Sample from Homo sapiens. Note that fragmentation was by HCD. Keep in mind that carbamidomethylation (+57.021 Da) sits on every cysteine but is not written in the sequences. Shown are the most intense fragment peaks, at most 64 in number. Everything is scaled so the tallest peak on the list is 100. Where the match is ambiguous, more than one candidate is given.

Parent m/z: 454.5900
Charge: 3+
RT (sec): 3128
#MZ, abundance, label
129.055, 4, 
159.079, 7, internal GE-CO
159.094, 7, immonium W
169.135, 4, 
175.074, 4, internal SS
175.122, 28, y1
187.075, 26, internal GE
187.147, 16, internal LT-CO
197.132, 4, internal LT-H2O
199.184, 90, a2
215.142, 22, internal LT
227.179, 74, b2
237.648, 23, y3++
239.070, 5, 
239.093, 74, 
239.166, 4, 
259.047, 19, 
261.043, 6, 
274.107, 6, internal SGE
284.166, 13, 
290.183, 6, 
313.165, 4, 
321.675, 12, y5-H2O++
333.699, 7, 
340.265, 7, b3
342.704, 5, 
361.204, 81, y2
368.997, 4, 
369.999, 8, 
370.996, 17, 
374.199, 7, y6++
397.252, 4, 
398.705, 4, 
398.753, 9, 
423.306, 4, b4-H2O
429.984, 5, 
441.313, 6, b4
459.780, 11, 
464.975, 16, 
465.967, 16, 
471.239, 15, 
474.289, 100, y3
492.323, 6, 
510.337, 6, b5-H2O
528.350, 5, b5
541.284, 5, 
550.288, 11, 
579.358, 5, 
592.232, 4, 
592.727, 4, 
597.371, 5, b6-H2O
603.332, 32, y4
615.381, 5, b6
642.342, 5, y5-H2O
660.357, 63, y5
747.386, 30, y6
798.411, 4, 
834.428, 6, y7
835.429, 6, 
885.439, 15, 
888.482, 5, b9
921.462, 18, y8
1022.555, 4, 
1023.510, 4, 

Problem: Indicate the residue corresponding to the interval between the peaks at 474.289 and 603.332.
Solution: It works out to 129.043, which fits glutamate (E) (residue mass 129.043).

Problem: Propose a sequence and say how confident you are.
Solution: LLLTSSSGELWR (prob. 0.99)

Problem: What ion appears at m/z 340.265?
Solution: Ion: b3. m/z: 340.265. Corresponds to the first 3 residues (LLL), charge 1+.

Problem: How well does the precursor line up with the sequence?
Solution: We calculate m/z 454.5856, so the error is +9.6 ppm.

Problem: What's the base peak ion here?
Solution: m/z 474.289 is identified as y3, representing the last 3 residues (LWR), charge 1+.